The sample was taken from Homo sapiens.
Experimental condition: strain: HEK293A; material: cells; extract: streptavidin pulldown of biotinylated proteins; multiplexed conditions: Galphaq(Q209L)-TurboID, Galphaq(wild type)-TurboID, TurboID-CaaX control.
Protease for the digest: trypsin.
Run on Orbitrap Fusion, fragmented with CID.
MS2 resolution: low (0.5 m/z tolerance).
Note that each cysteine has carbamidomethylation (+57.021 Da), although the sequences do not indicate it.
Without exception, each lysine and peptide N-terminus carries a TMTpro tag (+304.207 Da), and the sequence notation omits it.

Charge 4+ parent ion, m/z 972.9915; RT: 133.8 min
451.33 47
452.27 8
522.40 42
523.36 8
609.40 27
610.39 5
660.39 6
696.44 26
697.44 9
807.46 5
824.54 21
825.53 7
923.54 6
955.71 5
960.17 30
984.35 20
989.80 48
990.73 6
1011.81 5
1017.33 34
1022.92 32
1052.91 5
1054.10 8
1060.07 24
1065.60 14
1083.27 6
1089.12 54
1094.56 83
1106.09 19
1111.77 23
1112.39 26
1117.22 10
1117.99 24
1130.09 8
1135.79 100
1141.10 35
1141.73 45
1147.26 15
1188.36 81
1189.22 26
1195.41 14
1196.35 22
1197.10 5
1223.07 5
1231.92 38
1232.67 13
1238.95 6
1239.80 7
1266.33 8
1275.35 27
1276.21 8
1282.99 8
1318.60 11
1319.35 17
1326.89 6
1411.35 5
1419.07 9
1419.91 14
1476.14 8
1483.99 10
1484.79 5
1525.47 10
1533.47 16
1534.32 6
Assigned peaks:
* 451.33 = y1
* 522.40 = y2
* 609.40 = y3
* 696.44 = y4
* 824.54 = y5
* 923.54 = y6
* 1196.35 = b17^2
* 1239.80 = b18^2
* 1282.99 = b19^2
* 1326.89 = b20^2
* 1419.07 = b22^2
* 1483.99 = b23^2
* 1533.47 = b24^2
* 807.46 = y5-NH3
* 452.27 = y1+i
* 523.36 = y2+i
* 610.39 = y3+i
* 697.44 = y4+i
* 825.53 = y5+i
Match: DIENQYETQITQIEH[Oxidation]EVSSSGQEVQSSAK
Estimated probability: 30%